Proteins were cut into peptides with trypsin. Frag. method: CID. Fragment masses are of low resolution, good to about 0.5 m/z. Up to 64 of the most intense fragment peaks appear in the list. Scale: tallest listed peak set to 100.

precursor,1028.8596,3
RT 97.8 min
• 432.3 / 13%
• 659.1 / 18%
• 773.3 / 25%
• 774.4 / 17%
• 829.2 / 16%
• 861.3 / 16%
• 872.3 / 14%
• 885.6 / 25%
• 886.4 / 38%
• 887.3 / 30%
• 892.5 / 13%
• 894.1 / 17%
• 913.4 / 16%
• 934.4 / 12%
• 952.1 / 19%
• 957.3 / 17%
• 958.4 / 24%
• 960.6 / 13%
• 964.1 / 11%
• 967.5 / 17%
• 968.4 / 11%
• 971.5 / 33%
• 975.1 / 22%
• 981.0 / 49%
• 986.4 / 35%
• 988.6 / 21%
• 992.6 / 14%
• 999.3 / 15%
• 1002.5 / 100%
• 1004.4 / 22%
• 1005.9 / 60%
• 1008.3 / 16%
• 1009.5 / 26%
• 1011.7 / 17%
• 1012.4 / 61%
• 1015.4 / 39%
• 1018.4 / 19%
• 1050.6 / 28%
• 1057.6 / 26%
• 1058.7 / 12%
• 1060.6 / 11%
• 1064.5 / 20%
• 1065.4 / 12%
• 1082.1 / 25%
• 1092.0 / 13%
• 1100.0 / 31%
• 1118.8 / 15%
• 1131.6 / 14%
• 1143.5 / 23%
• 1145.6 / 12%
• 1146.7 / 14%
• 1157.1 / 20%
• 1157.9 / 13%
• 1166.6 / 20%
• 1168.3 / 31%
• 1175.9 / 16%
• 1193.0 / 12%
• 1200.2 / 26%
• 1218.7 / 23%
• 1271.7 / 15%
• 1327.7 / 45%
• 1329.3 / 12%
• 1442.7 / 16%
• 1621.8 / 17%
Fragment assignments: 1005.9 y19-18^2+; 1015.4 y19^2+; 886.4 y7; 971.5 y18^2+ or b20^2+; 1100.0 b23^2+; 1050.6 y20^2+; 1200.2 y23^2+; 773.3 y6; 885.6 y16^2+; 1143.5 y10 or b12; 1064.5 b22^2+; 659.1 y5; 774.4 y6 isotope; 829.2 y15^2+; 872.3 b9; 432.3 y3
Potential peptides:
1. LTLSGDVGELASGDLGLDDLDAALNNLE(cam)VK (prob. 0.35)